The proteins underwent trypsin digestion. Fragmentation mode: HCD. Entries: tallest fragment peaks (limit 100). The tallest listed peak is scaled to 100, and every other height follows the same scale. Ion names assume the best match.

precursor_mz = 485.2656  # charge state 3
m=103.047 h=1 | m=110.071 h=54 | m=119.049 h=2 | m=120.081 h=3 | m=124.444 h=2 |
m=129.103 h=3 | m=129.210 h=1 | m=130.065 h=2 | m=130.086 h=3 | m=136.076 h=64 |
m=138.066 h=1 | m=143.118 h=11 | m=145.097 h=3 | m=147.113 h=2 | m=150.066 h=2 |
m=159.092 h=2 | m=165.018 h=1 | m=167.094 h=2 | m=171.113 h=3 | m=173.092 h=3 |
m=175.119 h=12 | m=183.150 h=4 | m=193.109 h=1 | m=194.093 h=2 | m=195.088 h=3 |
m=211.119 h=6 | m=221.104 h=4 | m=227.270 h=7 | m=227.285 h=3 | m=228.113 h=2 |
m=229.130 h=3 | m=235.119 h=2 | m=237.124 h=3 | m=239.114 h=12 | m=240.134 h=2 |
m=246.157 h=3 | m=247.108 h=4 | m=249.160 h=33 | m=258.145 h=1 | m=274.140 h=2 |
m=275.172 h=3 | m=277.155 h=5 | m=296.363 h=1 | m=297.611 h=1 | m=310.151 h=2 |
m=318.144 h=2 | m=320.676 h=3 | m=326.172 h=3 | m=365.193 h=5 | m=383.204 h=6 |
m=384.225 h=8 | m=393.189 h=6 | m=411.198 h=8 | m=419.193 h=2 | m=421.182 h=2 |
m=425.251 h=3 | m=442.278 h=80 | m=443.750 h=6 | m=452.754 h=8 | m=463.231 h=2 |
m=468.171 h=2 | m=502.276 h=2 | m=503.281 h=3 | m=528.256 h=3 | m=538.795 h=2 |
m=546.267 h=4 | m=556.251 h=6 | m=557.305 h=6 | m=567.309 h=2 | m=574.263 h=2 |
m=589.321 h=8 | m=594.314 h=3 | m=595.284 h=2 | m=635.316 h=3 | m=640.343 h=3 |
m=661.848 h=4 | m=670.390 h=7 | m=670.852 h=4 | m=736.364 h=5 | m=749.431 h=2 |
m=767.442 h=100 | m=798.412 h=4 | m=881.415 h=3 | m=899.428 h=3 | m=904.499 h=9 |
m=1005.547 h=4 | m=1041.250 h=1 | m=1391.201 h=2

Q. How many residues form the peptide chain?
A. Residue count: 13.

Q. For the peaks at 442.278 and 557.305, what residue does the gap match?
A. The residue mass of aspartate (D) is 115.027, which matches the gap of 115.027.

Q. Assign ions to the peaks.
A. {"y1 +R": 175.119, "y2 +A": 246.157, "y4 +PV": 442.278, "y5 +D": 557.305, "y6 +I": 670.390, "y7 +P": 767.442, "y7++": 384.225, "y8 +H": 904.499, "y8++": 452.754, "y9 +T": 1005.547, "y9++": 503.281, "y10++ +A": 538.795, "y11++ +T": 589.321, "y12++ +Y": 670.852, "b2 +IY": 277.155, "b12++": 640.343, "y2-NH3": 229.130, "y4-NH3": 425.251, "y7-H2O": 749.431, "y8-H2O++": 443.750, "y12-H2O++": 661.848, "a2": 249.160, "int. VA-CO": 143.118, "int. TA-CO": 145.097, "int. VA": 171.113, "int. TA": 173.092, "int. TH-CO": 211.119, "int. TH-H2O": 221.104, "int. HP": 235.119, "int. TH": 239.114, "int. TAT": 274.140, "int. ATH": 310.151, "int. PID": 326.172, "int. TATH": 411.198, "int. HPID": 463.231, "imm. H": 110.071, "imm. Y": 136.076}

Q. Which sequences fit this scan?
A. IYTATHPIDPVAR - near certain

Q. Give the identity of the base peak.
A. m/z 767.442 is due to y7, that is, the last 7 residues (PIDPVAR), charge 1+.

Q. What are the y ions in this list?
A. y1, y2, y4, y5, y6, y7, y8, y9, y10, y11 and y12.